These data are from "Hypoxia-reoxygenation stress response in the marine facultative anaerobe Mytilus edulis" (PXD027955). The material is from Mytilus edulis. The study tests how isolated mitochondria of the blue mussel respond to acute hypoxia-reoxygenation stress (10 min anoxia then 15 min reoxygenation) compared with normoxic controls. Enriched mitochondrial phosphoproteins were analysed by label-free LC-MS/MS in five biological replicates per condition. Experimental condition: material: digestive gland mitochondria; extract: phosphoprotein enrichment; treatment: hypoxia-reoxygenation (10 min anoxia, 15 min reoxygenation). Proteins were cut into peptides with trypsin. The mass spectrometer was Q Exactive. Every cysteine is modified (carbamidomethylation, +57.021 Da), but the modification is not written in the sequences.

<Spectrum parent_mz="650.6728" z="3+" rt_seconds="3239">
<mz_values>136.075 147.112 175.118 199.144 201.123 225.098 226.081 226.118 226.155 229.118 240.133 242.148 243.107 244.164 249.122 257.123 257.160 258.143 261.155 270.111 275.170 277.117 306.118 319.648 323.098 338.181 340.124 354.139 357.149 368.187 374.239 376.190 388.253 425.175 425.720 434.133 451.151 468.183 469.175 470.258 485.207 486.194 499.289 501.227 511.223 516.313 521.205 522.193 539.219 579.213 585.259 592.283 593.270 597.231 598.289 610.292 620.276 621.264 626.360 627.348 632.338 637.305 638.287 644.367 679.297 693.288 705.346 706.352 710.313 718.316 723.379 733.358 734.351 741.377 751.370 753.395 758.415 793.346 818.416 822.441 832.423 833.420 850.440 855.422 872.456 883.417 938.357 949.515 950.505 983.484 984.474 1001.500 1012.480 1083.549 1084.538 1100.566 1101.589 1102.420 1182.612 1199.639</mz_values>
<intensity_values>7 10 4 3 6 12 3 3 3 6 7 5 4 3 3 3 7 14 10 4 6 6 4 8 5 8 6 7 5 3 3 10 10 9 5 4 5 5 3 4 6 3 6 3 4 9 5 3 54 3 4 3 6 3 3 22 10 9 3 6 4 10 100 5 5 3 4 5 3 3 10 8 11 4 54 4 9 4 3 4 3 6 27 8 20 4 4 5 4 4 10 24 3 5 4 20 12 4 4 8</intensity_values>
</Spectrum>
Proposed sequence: HSEANVLVVENNQQLQK
Assignment confidence: 99%
Modified residues: none | Theoretical neutral mass: 1948.9967 Da | Error: -0.0 ppm | Intensity explained: 74% | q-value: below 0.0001 | From protein: long-chain-fatty-acid--CoA ligase (MEDL_51885, A0A8S3UBC2) | Position in protein: 427-443 | Taxon: Mytilus edulis
Interpreted peaks: 638.287 -> b6 | 539.219 -> b5 | 751.370 -> b7 | 850.440 -> b8 | 1001.500 -> y8 | 610.292 -> a6 | 872.456 -> y7 | 1100.566 -> y9 | 258.143 -> y2-NH3 | 225.098 -> b2 | 734.351 -> b7-NH3 | 376.190 -> b7^2 | 723.379 -> a7 | 147.112 -> y1 | 620.276 -> b6-H2O | 984.474 -> y8-NH3 | 388.253 -> y3 | 425.175 -> b4 | 758.415 -> y6 | 516.313 -> y4 | 621.264 -> b6-NH3 | 319.648 -> b6^2 | 1199.639 -> y10 | 855.422 -> y7-NH3 | 733.358 -> b7-H2O | 257.160 -> y2-H2O | 354.139 -> b3 | 275.170 -> y2 | 499.289 -> y4-NH3 | 627.348 -> y5-NH3 | 485.207 -> int NNQQ | 833.420 -> b8-NH3 | 201.123 -> int VE-CO | 229.118 -> int VE | 644.367 -> y5 | 949.515 -> b9 | 357.149 -> int NNQ | 521.205 -> b5-H2O | 1083.549 -> y9-NH3 | 242.148 -> int QL | 425.720 -> b8^2 | 243.107 -> int NQ | 1182.612 -> y10-NH3 | 511.223 -> a5 | 822.441 -> a8 | 270.111 -> b5^2 | 983.484 -> y8-H2O | 486.194 -> int ENNQ | 257.123 -> int QQ | 832.423 -> b8-H2O | 522.193 -> b5-NH3 | 199.144 -> int VV